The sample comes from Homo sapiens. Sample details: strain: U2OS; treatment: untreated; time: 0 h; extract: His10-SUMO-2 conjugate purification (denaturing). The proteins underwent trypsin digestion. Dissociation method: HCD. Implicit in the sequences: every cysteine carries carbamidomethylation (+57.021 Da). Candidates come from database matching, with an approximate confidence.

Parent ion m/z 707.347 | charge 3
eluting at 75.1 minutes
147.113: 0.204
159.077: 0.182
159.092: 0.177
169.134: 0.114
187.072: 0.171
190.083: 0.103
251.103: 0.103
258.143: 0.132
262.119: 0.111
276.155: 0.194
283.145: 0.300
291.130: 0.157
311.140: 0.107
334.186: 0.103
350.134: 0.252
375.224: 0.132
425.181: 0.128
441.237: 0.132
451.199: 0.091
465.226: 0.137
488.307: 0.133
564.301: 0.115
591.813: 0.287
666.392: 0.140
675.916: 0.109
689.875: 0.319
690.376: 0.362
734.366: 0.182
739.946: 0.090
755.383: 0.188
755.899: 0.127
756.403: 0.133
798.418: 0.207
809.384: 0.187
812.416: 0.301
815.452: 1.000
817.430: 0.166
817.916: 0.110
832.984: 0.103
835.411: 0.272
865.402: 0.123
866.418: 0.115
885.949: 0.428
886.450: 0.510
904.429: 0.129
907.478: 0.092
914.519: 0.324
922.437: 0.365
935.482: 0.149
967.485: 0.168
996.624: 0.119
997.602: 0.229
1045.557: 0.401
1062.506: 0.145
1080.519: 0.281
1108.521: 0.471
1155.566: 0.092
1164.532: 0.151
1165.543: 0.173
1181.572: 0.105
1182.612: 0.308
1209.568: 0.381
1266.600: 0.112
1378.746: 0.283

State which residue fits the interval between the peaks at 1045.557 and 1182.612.
Gap of 137.055 observed, consistent with residue mass 137.059 for histidine (H).

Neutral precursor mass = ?
Applying (m/z − 1.00728) × 3 yields 2119.019 Da.

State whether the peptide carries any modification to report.
No, none.

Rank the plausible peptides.
ADYFNMPVHMVPTELVEK
Posterior probability: 0.99

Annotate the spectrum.
815.452: y7; 886.450: y15^2+ M+1; 885.949: y15^2+; 1045.557: y9; 690.376: y12^2+ M+1; 914.519: y8; 689.875: y12^2+; 1182.612: y10; 812.416: y14^2+; 283.145: internal-YF-28; 591.813: y10^2+; 1378.746: y12; 350.134: b3; 798.418: y7-17; 147.113: y1; 276.155: y2; 159.077: a2; 187.072: b2; 967.485: y16^2+; 465.226: internal-MPVH; 488.307: y4; 375.224: y3; 441.237: internal-PTEL; 258.143: y2-18; 425.181: internal-YFN; 564.301: internal-PVHMV; 262.119: internal-FN; 311.140: internal-YF; 334.186: internal-PVH

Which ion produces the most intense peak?
The peak at m/z 815.452 belongs to y7, i.e. the last 7 residues (PTELVEK), charge 1+.

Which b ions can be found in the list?
b2 and b3.